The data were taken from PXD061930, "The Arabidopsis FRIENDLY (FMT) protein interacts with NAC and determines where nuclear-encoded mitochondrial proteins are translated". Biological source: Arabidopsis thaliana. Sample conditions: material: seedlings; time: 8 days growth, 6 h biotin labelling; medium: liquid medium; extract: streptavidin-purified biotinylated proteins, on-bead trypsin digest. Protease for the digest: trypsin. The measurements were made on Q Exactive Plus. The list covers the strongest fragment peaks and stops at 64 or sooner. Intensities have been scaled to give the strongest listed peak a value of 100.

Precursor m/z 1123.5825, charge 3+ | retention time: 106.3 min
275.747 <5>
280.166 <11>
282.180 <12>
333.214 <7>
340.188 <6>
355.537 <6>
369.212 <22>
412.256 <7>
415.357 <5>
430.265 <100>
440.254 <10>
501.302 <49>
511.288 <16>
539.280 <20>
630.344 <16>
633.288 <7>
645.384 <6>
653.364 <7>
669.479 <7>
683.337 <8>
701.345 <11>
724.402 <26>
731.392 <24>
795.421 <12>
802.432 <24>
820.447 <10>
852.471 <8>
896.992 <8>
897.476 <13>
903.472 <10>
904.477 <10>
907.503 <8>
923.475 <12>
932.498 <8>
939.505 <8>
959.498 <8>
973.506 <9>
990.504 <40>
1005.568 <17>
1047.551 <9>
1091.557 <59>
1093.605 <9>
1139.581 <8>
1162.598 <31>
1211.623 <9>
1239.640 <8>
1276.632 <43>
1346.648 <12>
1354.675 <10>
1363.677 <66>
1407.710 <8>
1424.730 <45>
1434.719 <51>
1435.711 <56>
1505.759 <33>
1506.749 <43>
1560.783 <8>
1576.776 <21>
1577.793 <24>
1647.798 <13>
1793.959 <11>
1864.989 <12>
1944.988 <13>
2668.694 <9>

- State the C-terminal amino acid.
  The residue is lysine (K).

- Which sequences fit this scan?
  GKPLEQAPLASSSSAPSLAAAASNATSTATEAPSVK (secure)

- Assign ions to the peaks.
  282.180 internal APL; 333.214 y3; 340.188 internal PLE; 369.212 internal PLAS; 412.256 y4-H2O; 430.265 y4; 501.302 y5; 511.288 internal PSLAAA; 539.280 internal PLEQA; 630.344 y6; 653.364 b6; 724.402 b7; 731.392 y7; 802.432 y8; 896.992 b19++; 903.472 y9; 904.477 y9 isotope; 923.475 b20-H2O++; 932.498 b20++; 959.498 b21-NH3++; 990.504 y10; 1005.568 b10; 1091.557 y11; 1139.581 b25++; 1162.598 y12; 1276.632 y13; 1346.648 y14-NH3; 1363.677 y14; 1407.710 b15-NH3; 1424.730 b15; 1434.719 y15; 1435.711 y15 isotope; 1505.759 y16; 1576.776 y17; 1647.798 y18; 1944.988 y21

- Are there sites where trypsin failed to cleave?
  Zero missed sites.

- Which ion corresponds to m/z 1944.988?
  m/z: 1944.988 | Ion: y21 | Description: the last 21 residues (PSLAAAASNATSTATEAPSVK), charge 1+

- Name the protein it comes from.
  Kinase family with ARM repeat domain-containing protein (CTEXP, F4II29), residues 592 to 627 (not unique: other genes encoding it, 2).

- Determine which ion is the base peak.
  The signal at m/z 430.265 is annotated y4: the last 4 residues (PSVK), charge 1+.